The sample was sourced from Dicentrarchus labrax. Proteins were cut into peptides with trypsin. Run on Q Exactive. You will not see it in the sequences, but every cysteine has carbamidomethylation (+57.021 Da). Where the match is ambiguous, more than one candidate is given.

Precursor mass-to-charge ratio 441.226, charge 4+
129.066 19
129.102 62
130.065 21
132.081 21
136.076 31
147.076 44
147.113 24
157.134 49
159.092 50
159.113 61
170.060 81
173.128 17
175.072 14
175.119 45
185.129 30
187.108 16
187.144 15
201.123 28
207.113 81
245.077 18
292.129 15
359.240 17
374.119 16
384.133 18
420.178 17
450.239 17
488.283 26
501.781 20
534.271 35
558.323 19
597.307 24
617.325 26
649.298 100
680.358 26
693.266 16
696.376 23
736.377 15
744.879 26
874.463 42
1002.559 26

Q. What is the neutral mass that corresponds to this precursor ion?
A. M = (m/z − 1.00728) × 4 = 1760.875 Da.

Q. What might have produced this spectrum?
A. SSVEDEIKEKEEAIR
Est. probability: 99%
Alternative assignments: nothing close

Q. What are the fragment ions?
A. 147.076 is a2, 175.072 is b2, 175.119 is y1, 359.240 is y3, 374.119 is int EDE, 488.283 is y4, 501.781 is y8^2+, 558.323 is y9^2+, 617.325 is y5, 680.358 is y11^2+, 744.879 is y12^2+, 874.463 is y7, 1002.559 is y8

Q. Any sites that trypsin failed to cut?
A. Yes; the enzyme missed 2, after K8 and K10.